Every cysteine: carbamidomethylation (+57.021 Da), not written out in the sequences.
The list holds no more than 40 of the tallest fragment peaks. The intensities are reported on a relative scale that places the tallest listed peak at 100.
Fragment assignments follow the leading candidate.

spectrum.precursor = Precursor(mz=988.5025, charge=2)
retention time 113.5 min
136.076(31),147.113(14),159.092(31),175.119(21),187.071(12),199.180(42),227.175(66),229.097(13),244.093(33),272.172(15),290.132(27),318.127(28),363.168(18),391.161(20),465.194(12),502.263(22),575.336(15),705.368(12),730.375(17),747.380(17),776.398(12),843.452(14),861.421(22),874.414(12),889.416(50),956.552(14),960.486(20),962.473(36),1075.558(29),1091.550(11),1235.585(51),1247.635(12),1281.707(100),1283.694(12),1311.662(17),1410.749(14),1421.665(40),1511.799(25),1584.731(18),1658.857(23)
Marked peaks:
y1: 175.119
y4: 502.263
y6: 730.375
y7: 843.452
y11: 1281.707
y12: 1410.749
y13: 1511.799
y14: 1658.857
b2: 318.127
b3: 465.194
a2: 290.132
imm W: 159.092
Match: WMFTEPDILILDEPTR
How sure: 0.90
Modified residues: none | Theoretical neutral mass: 1974.9761 Da | Error: +7.3 ppm | Residues the ladder does not order: W1-M2, P6-L9, L11-D12, E13-T15
Looks chimeric with: DAGFYWCLTNGDTLWR (2+, m/z 987.94): b2 187.071, b3 244.093, b4 391.161, y6 747.380, y7 861.421, y8 962.473, y9 1075.558, y10 1235.585, y11 1421.665, y12 1584.731

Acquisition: Digest: trypsin.